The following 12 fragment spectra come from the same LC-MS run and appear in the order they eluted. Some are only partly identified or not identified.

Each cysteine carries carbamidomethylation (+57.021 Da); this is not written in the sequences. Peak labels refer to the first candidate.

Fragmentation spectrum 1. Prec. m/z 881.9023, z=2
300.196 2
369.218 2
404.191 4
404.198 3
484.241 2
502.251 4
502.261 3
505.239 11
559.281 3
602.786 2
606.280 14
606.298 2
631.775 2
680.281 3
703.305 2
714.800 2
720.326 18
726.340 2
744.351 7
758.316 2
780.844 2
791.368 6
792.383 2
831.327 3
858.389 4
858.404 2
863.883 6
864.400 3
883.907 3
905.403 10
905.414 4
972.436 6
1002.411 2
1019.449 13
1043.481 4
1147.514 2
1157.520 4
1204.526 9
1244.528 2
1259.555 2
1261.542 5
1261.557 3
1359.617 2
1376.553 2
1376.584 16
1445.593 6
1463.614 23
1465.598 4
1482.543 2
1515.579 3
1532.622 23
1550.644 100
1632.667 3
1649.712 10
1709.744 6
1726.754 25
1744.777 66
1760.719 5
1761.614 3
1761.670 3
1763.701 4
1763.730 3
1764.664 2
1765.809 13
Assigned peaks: 404.191 (y_3 +NDR); 505.239 (y_4 +T); 606.280 (y_5 +T); 720.326 (y_6 +N); 791.368 (y_7 +A); 905.403 (y_8 +N); 1019.449 (y_9 +N); 1147.514 (y_10 +Q); 1204.526 (y_11 +G); 1261.557 (y_12 +G); 1376.584 (y_13 +N[+0.9840]); 1463.614 (y_14 +S); 1550.644 (y_15 +S); 1649.712 (y_16 +V); 300.196 (b_3 +IVS); 502.251 (b_5 +SN[+0.9840]); 559.281 (b_6 +G); 744.351 (b_8 +GQ); 858.389 (b_9 +N); 972.436 (b_10 +N); 1043.481 (b_11 +A); 1157.520 (b_12 +N); 1359.617 (b_14 +TT); 703.305 (y_6-NH3); 1002.411 (y_9-NH3); 1244.528 (y_12-NH3); 680.281 (y_13-NH3 2+); 1445.593 (y_14-H2O); 1532.622 (y_15-H2O); 1632.667 (y_16-NH3); 369.218 (b_4-H2O); 484.241 (b_5-H2O); 726.340 (b_8-H2O)
Rank 1: IVSSN[+0.9840]GGQNNANTTNDR (prob. 0.99)
Monoisotopic mass: 1761.7878 Da; Order taken from the database: N15-R17

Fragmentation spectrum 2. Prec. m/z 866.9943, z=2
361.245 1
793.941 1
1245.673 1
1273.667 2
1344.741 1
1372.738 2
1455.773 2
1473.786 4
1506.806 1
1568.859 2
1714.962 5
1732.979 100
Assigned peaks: 361.245 (y_3 +TLK); 1506.806 (y_14); 1273.667 (b_12); 1372.738 (b_13 +V); 1473.786 (b_14 +T); 793.941 (b_15 2+ +L); 1455.773 (b_14-H2O); 1568.859 (b_15-H2O); 1245.673 (a_12); 1344.741 (a_13); 1732.979 (precursor)
Rank 1: LLNSIT[-18.0106]RPGSDHVTLK (prob. 0.15); alternatively LLNS[-18.0106]ITRPGSDHVTLK (prob. 0.10); alternatively LLNSITRPGS[-18.0106]DHVTLK (prob. 0.10); alternatively LLNSITRPGSD[-18.0106]HVTLK (prob. 0.05); alternatively something unlisted (prob. 0.60)
Positional isomers that this scan does not fully resolve.

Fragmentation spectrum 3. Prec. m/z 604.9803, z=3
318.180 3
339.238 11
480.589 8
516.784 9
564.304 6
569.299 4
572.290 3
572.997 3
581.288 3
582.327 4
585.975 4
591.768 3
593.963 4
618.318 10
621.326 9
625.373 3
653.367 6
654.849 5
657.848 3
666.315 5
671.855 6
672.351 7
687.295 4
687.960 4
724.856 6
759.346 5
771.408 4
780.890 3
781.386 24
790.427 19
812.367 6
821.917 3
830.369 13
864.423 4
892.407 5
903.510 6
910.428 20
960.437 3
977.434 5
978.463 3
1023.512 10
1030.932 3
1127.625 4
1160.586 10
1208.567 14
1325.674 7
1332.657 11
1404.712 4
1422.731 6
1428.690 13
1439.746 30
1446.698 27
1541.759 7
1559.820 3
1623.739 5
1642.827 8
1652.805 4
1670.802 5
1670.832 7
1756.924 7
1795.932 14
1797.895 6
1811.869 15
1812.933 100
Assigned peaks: 618.318 (y_5); 781.386 (y_6 +Y); 910.428 (y_7 +E); 1023.512 (y_8 +I); 1160.586 (y_9 +H); 1332.657 (y_11 +TA); 1446.698 (y_12 +N); 1642.827 (y_14 +T[-18.0106]I); 821.917 (y_14 2+); 585.975 (y_15 3+ +I); 582.327 (b_6); 653.367 (b_7 +A); 790.427 (b_8 +H); 903.510 (b_9 +I); 516.784 (b_10 2+ +E); 892.407 (y_7-H2O); 1428.690 (y_12-H2O); 1541.759 (y_13-H2O); 625.373 (a_7); 1812.933 (precursor)
Rank 1: GIT[-18.0106]INTAHIEYETVNR (prob. 0.75); alternatively GITINT[-18.0106]AHIEYETVNR (prob. 0.10); alternatively something unlisted (prob. 0.15)
Positional isomers that this scan does not fully resolve.

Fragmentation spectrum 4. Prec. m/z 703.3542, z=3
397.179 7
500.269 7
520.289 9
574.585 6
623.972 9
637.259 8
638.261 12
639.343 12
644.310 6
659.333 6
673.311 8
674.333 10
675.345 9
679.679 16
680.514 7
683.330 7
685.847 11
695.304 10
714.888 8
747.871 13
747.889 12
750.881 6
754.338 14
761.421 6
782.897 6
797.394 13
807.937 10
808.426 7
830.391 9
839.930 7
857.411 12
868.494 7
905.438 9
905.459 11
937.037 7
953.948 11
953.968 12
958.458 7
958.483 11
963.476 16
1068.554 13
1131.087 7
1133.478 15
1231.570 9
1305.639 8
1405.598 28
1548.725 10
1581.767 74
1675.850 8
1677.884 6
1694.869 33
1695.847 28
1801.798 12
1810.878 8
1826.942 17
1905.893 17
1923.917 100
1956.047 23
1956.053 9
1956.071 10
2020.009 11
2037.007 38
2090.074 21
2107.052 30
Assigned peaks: 868.494 (y_8); 747.871 (y_14 2+); 1581.767 (y_15 +S); 1694.869 (y_16 +L); 905.438 (y_17 2+ +N[+0.9840]); 1923.917 (y_18 +N); 2037.007 (y_19 +L); 1905.893 (y_18-H2O); 953.948 (y_18-NH3 2+)
Rank 1: ALNN[+0.9840]LSTTDDHGMHIVGLAK (prob. 0.35); alternatively ALN[+0.9840]NLSTTDDHGMHIVGLAK (prob. 0.10); alternatively something unlisted (prob. 0.55)
Positional isomers that this scan does not fully resolve.

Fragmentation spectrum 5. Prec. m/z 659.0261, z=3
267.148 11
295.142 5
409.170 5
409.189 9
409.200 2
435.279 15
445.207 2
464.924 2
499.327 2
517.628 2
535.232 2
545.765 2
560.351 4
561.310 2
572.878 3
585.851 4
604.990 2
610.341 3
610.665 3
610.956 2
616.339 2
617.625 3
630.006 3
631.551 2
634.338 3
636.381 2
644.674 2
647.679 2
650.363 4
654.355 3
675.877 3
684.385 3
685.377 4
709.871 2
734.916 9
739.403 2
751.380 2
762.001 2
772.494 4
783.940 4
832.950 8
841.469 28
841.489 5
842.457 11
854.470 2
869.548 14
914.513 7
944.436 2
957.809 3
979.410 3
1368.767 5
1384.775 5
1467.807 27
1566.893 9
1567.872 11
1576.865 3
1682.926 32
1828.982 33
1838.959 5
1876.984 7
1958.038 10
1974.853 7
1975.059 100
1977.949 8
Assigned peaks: 560.351 (y_5); 772.494 (y_7 +LV); 869.548 (y_8 +P); 435.279 (y_8 2+); 499.327 (y_9 2+ +K); 1384.775 (y_13); 1467.807 (y_14 +T[-18.0106]); 1566.893 (y_15 +V); 783.940 (y_15 2+); 914.513 (y_17 2+ +FN); 295.142 (b_2 +FF); 409.189 (b_3 +N); 1828.982 (b_17); 684.385 (y_13-NH3 2+); 267.148 (a_2)
Rank 1: FFNVT[-18.0106]NTGDKPLVLSNVK (prob. 0.70); alternatively FFNVTNT[-18.0106]GDKPLVLSNVK (prob. 0.15); alternatively FFNVTNTGD[-18.0106]KPLVLSNVK (prob. 0.05)
Positional isomers that this scan does not fully resolve.

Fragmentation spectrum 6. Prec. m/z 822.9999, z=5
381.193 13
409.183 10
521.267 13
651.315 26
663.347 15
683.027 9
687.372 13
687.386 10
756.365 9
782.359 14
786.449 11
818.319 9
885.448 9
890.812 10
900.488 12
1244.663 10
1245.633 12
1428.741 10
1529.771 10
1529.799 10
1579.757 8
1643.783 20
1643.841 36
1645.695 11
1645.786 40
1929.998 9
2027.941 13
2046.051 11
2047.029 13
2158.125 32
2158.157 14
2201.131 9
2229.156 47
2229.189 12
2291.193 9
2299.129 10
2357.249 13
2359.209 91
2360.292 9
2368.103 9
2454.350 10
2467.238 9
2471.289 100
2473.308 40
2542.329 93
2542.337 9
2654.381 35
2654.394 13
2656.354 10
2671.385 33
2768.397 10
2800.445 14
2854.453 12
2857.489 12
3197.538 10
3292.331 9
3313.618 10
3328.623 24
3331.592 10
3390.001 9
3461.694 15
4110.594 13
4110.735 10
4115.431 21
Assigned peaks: 687.372 (y_6); 786.449 (y_7 +V); 900.488 (y_8 +N); 2046.051 (y_18); 2359.209 (y_21 +EAL); 2671.385 (y_24 +QAI); 1428.741 (y_26 2+ +GQ); 409.183 (b_4); 651.315 (b_6 +IE); 782.359 (b_7 +M); 2654.381 (y_24-NH3); 3197.538 (y_29-H2O); 381.193 (a_4)
Rank 1: GFGFIEMNDDEGQQAIEALN[+0.9840]GREFNGKELNVSEAKPR (prob. 0.35); alternatively GFGFIEMNDDEGQQAIEALNGREFN[+0.9840]GKELNVSEAKPR (prob. 0.35); alternatively GFGFIEMNDDEGQQ[+0.9840]AIEALNGREFNGKELNVSEAKPR (prob. 0.05); alternatively something unlisted (prob. 0.25)
Positional isomers that this scan does not fully resolve.

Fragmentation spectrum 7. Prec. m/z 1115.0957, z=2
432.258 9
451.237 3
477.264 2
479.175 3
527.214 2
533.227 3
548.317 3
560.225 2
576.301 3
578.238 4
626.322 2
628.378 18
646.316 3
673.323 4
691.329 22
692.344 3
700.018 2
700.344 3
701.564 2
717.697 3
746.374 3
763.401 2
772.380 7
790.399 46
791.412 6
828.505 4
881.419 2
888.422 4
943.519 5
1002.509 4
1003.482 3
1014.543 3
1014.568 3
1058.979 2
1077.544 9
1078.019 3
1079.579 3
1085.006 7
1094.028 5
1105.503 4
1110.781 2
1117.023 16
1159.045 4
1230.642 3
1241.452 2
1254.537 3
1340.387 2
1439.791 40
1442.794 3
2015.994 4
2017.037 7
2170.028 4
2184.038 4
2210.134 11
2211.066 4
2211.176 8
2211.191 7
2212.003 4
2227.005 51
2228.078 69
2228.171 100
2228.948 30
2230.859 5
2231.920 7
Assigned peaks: 432.258 (y_4); 628.378 (y_6 +PV); 828.505 (y_8 +SI); 943.519 (y_9 +N[+0.9840]); 1014.568 (y_10 +A); 1439.791 (y_14); 2017.037 (y_19); 576.301 (b_5); 691.329 (b_6 +D); 790.399 (b_7 +V); 673.323 (b_6-H2O); 772.380 (b_7-H2O); 479.175 (internal SEFD)
Rank 1: LVSEFDVPLNTAN[+0.9840]SIPVVTGR (prob. 0.90)
Monoisotopic mass: 2228.1689 Da; Order taken from the database: L1-V2, S3-F5, P8-T11, S14-I15, P16-V17, V18-R21

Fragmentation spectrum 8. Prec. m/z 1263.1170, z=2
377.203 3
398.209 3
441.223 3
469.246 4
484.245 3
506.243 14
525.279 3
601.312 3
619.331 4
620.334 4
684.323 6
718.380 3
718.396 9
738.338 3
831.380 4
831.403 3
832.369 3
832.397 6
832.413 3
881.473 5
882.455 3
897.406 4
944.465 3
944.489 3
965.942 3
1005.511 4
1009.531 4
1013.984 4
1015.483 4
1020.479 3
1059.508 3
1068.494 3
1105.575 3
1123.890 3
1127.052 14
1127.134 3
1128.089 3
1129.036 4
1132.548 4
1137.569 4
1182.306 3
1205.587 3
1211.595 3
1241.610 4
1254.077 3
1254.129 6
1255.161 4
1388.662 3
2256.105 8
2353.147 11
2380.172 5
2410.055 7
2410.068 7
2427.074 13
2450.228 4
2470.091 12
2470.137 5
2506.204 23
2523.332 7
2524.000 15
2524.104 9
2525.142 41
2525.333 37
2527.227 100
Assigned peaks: 377.203 (y_3 +ETK); 506.243 (y_4 +E); 619.331 (y_5 +I); 718.396 (y_6 +V); 881.473 (y_7 +Y); 1009.531 (y_8 +Q); 1137.569 (y_9 +Q); 1127.052 (y_19 2+); 684.323 (b_7); 831.380 (b_8 +F); 944.465 (b_9 +L); 1059.508 (b_10 +D); 601.312 (y_5-H2O); 1020.479 (y_17-NH3 2+); 1254.077 (precursor-NH3 2+); 620.334 (y_5 iso1)
Rank 1: N[+0.9840]GVPVTDFLDAEQQQYVIEETK as its M+1 isotope (prob. 0.90)
Monoisotopic mass: 2523.2017 Da; Order taken from the database: N1-V3, P4-D7, A11-Q13, E20-K22

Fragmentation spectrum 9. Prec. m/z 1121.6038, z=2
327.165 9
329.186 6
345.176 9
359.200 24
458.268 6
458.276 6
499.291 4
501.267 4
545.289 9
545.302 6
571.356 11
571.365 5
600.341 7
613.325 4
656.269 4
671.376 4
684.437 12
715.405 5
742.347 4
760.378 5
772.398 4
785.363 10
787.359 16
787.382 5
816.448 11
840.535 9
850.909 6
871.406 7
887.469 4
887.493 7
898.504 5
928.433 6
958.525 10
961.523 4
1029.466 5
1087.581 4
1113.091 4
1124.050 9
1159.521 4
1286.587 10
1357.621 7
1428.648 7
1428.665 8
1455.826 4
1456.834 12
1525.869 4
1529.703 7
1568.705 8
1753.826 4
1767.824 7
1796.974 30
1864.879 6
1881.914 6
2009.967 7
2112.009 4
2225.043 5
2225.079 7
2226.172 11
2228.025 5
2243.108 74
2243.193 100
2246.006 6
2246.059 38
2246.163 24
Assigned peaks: 359.200 (y_3 +PSR); 458.268 (y_4 +V); 571.356 (y_5 +I); 684.437 (y_6 +I); 840.535 (y_8 +GV); 1455.826 (y_13); 898.504 (y_17 2+); 787.359 (b_8); 671.376 (y_12-NH3 2+); 1029.466 (b_10-H2O); 1113.091 (precursor-NH3 2+)
Rank 1: AFN[+0.9840]LPN[+0.9840]GAPYNLQGVIIVPSR (prob. 0.65); alternatively something unlisted (prob. 0.35)

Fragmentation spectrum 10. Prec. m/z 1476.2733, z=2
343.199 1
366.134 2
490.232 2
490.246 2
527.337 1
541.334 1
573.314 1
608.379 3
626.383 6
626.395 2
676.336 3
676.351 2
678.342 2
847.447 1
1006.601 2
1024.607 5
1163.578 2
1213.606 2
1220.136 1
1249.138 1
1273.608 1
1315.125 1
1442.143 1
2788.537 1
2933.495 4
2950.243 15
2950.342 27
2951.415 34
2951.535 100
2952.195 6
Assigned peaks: 490.232 (y_4); 676.336 (y_6 +SV); 1163.578 (y_23 2+); 343.199 (b_3 +LQT); 626.383 (b_6 +LAV); 1024.607 (b_10); 608.379 (b_6-H2O); 1006.601 (b_10-H2O); 2951.535 (precursor)
Rank 1: LQTLAVPTSIPGVDPSDIVSN[+0.9840]AVSVNSNR (prob. 0.45); alternatively something unlisted (prob. 0.55)

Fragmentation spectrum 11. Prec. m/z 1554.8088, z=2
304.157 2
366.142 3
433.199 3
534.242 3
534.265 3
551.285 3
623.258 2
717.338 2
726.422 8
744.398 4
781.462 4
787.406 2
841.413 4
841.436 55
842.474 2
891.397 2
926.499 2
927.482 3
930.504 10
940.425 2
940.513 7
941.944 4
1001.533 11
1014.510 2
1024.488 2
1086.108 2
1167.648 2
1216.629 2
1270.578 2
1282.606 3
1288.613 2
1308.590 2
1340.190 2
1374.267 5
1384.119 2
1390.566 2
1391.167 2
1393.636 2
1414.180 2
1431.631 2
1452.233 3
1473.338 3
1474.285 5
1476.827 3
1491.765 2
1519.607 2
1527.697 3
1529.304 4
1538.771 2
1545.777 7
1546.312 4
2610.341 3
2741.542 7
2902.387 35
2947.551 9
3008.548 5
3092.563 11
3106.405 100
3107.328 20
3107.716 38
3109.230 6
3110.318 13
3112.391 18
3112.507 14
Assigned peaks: 304.157 (y_2 +ER); 433.199 (y_3 +E); 534.242 (y_4 +T); 744.398 (y_6 +PL); 841.436 (y_7 +P); 940.513 (y_8 +V); 1167.648 (y_10 +LN); 726.422 (b_7); 930.504 (b_9 +GF); 1001.533 (b_10 +A); 1340.190 (y_25-NH3 2+); 1545.777 (precursor-NH3 2+)
Rank 1: AIINSNLGFAPSNN[+0.9840]GENIILNVPPLTEER as its M+1 isotope (prob. 0.40); alternatively AIINSNLGFAPSNN[+0.9840]GEN[+0.9840]IILNVPPLTEER (prob. 0.10); alternatively AIINSNLGFAPSN[+0.9840]N[+0.9840]GENIILNVPPLTEER (prob. 0.10); alternatively AIINSNLGFAPSN[+0.9840]NGENIILNVPPLTEER as its M+1 isotope (prob. 0.10); alternatively something unlisted (prob. 0.30)

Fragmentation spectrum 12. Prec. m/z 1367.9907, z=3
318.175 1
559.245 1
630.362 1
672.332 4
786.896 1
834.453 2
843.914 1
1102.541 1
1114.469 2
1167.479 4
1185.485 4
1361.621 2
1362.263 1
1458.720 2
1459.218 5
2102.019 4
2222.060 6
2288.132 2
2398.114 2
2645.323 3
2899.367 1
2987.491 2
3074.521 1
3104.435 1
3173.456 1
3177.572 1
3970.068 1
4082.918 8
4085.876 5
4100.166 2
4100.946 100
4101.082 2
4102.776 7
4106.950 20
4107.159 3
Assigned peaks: 318.175 (y_3 +NGK); 630.362 (y_6 +NVV); 834.453 (y_8 +GF); 843.914 (y_15 2+); 2102.019 (y_19); 2288.132 (y_21 +SV); 2645.323 (y_24 +PLF); 1458.720 (y_27 2+ +PSS); 2987.491 (y_28 +A); 3074.521 (y_29 +S); 1114.469 (b_10); 1185.485 (b_11 +A); 3104.435 (b_29); 2899.367 (y_27-NH3); 1167.479 (b_11-H2O); 2398.114 (b_23-NH3); 1361.621 (precursor-H2O 3+); 4100.946 (precursor); 1459.218 (y_27 2+ iso1)
Rank 1: VYTMDMNATSAPSSPLFSVTNSIDPYSNLYGFNVVNGK as its M+1 isotope (prob. 0.90)
Monoisotopic mass: 4099.9183 Da; Order taken from the database: V1-T9, P12-S14, P15-F17, S18-V19, T20-I23, D24-L29, G31-F32, N33-V35, N36-K38

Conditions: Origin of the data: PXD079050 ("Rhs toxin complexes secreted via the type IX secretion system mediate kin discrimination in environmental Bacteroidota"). The sample was sourced from Chryseobacterium nematophagum. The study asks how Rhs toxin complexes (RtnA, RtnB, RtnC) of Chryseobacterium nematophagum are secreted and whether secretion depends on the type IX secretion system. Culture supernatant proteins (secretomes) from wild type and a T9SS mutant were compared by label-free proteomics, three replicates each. Sample details: material: culture supernatant (secreted proteins); time: overnight culture; extract: TCA precipitation. Protein digestion was performed with trypsin. Instrument = timsTOF HT.